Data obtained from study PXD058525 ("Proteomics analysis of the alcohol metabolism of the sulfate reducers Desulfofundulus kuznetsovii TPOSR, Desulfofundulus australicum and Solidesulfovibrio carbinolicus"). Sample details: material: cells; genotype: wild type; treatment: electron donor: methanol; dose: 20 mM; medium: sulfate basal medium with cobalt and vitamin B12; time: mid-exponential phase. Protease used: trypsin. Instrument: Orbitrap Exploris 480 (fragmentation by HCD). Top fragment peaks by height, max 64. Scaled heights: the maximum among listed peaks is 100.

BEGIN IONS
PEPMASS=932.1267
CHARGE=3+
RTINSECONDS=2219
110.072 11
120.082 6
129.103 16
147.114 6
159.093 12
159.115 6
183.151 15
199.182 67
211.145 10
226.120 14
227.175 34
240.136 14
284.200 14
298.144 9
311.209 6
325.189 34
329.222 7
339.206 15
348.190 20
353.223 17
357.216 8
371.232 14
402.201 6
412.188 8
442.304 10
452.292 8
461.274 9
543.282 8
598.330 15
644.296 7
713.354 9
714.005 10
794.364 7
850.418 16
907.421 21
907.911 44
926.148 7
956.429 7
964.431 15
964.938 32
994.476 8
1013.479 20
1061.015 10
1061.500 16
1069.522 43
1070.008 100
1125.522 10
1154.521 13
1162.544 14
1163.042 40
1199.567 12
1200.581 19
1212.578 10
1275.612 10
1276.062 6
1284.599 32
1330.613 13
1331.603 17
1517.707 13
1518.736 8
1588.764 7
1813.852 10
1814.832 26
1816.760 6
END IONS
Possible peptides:
* ILGSVGEPIN[Deamidated]PEAWMWYHDHIGGSK (55%)
* ILGSVGEPINPEAWMWYHDHIGGSK isolated at M+1 (20%)
Precursor neutral mass: 2793.358 Da
Annotation under the best match: 147.114 y1, 348.190 y4, 461.274 y5, 598.330 y6, 713.354 y7, 850.418 y8, 1013.479 y9, 1199.567 y10, 1330.613 y11, 794.364 y13 2+, 1813.852 y15, 907.421 y15 2+, 964.938 y16 2+, 1070.008 y18 2+, 1163.042 y20 2+, 1212.578 y21 2+, 1284.599 y23 2+, 227.175 b2, 284.200 b3, 371.232 b4, 129.103 y1-H2O, 956.429 y16-NH3 2+, 1061.015 y18-H2O 2+, 1061.500 y18-NH3 2+, 1125.522 y19-H2O 2+, 1154.521 y20-NH3 2+, 1275.612 y23-H2O 2+, 1276.062 y23-NH3 2+, 353.223 b4-H2O, 452.292 b5-H2O, 199.182 a2, 183.151 internal PI-CO, 211.145 internal PI, 298.144 internal PEA, 357.216 internal LGSV, 110.072 immonium H, 159.093 immonium W